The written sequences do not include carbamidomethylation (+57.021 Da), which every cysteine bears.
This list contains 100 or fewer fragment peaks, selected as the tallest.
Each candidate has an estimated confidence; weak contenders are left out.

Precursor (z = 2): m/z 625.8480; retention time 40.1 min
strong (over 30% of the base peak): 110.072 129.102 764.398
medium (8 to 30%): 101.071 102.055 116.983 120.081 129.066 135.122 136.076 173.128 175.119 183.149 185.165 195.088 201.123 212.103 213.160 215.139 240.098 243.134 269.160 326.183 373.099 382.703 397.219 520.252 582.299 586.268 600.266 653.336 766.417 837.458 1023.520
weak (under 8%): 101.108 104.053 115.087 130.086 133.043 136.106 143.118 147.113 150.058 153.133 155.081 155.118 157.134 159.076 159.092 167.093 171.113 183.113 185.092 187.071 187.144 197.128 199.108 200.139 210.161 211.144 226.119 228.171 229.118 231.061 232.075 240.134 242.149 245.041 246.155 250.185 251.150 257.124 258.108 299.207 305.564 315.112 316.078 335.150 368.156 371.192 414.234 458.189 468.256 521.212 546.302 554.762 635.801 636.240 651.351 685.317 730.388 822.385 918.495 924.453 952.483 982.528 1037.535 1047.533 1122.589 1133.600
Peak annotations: 269.160 [y2] | 326.183 [y3] | 397.219 [y4] | 468.256 [y5] | 582.299 [y6] | 653.336 [y7] | 766.417 [y8] | 837.458 [y9] | 952.483 [y10] | 1023.520 [y11] | 1122.589 [y12] | 228.171 [b2] | 299.207 [b3] | 414.234 [b4] | 982.528 [b11] | 251.150 [y2-H2O] | 210.161 [b2-H2O] | 211.144 [b2-NH3] | 101.108 [a1] | 257.124 [internal ANA] | 258.108 [internal ADA] | 371.192 [internal ADAL] | 110.072 [imm. H]
First choice: KVADALANAAGHL
How sure: 99%
Elemental formula: C54H91N17O17 | Share of listed intensity explained: 27% | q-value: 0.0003 | Measured neutral mass: 1249.681 Da | Termini: one end was not made by the enzyme

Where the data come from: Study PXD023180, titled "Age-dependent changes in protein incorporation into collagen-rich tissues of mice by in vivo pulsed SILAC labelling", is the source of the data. Organism: Mus musculus. Sample details: treatment: pulsed SILAC heavy lysine diet. Proteolysis: trypsin. Fragmentation = HCD.